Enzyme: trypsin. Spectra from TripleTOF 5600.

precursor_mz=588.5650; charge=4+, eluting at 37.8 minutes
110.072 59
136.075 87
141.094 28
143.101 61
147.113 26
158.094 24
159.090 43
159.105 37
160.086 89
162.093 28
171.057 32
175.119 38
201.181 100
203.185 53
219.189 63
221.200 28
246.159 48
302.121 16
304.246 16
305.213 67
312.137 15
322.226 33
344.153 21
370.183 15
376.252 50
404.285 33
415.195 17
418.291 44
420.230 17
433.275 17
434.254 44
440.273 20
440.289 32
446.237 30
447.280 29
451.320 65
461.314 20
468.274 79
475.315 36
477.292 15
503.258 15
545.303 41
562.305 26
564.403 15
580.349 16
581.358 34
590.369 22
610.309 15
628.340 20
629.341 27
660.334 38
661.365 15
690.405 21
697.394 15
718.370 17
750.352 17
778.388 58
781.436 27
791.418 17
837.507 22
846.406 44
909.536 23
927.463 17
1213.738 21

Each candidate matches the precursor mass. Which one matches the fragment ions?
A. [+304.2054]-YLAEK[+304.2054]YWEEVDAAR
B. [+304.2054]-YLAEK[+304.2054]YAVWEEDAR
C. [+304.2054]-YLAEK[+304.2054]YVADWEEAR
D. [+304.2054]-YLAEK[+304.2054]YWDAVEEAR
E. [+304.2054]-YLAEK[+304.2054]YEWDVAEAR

Pick E, [+304.2054]-YLAEK[+304.2054]YEWDVAEAR. Match counts for b and y ions: 7 for A, 6 for B, 6 for C, 6 for D and 10 for E.

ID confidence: almost certain
Fragment assignments: 136.075 = imm. Y; 158.094 = y1-NH3; 159.090 = imm. W; 175.119 = y1; 246.159 = y2; 305.213 = tag ion; 415.195 = y7-NH3++; 446.237 = y4; 468.274 = b1; 545.303 = y5; 581.358 = b2; 660.334 = y6; 781.436 = b4; 846.406 = y7; 1213.738 = b5